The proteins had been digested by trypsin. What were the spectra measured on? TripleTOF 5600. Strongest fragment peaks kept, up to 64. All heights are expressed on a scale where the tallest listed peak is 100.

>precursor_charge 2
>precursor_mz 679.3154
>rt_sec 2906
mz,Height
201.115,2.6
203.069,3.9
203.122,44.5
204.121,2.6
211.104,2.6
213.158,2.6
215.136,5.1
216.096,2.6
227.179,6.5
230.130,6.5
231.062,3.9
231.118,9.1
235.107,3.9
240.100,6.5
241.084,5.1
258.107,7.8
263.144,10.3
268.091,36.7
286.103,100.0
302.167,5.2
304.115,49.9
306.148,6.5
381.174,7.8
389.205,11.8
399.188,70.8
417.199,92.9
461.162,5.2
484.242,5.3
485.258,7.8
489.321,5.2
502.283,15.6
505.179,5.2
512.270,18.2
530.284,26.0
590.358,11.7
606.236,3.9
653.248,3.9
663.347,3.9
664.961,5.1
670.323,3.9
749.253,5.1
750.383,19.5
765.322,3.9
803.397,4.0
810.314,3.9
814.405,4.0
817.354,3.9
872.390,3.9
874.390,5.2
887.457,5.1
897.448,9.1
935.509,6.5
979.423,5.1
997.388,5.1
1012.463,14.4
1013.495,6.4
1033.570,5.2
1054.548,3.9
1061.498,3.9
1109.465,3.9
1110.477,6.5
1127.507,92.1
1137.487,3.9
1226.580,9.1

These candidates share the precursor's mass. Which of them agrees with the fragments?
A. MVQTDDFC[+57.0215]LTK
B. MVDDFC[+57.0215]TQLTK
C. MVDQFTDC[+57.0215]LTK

It is B, MVDDFC[+57.0215]TQLTK.

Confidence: strong, 90%
What each peak is: 590.36 y5; 750.38 y6; 897.45 y7; 1012.46 y8; 1127.51 y9; 1226.58 y10; 231.12 b2; 461.16 b4; 997.39 b8; 1110.48 b9; 203.12 a2